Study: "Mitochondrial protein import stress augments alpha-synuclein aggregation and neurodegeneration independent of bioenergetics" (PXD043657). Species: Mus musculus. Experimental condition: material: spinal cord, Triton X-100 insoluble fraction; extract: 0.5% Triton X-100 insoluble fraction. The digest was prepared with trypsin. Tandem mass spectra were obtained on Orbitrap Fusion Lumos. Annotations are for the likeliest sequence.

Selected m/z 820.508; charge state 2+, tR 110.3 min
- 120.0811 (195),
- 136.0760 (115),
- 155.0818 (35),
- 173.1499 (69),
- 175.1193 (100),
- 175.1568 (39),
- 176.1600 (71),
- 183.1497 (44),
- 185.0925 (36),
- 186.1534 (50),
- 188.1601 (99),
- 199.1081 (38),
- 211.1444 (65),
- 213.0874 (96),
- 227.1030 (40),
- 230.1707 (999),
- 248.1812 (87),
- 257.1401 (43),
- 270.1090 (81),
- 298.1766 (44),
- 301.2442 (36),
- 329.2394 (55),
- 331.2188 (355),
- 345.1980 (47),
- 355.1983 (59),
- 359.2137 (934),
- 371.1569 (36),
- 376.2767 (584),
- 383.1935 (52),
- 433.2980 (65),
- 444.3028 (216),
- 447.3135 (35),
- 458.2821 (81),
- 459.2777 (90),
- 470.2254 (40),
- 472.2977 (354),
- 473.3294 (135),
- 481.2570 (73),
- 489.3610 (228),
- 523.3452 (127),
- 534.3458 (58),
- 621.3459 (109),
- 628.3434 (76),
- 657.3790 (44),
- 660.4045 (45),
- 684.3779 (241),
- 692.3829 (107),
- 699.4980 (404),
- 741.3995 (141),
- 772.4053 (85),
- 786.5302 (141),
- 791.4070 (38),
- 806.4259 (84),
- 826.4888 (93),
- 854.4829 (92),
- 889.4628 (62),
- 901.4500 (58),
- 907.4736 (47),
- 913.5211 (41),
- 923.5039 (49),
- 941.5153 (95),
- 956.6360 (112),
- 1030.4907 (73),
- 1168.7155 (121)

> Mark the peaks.
y1 +K[+229.1629] at 376.2767; y2 +L at 489.3610; y4 +PL at 699.4980; y5 +S at 786.5302; y7 +GL at 956.6360; y9 +PD at 1168.7155; b1 +[+229.1629]-E at 359.2137; b2 +L at 472.2977; b4 +PD at 684.3779; b5 +G at 741.3995; b6 +L at 854.4829; b7 +S at 941.5153; b7-18 at 923.5039; a1 at 331.2188; a2 at 444.3028; a6 at 826.4888; a7 at 913.5211; int(LP-28) at 183.1497; int(SP) at 185.0925; int(LP) at 211.1444; int(PD) at 213.0874; int(PDG) at 270.1090; int(LSP) at 298.1766; int(GLSP) at 355.1983; int(LPDG) at 383.1935; int(PDGLS) at 470.2254; intact tag at 230.1707

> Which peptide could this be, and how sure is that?
[+229.1629]-ELPDGLSPLLK[+229.1629] (confidence 0.99)

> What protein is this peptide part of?
Cdc42 effector protein 2 (Cdc42ep2, Q8JZX9), residues 95 to 105.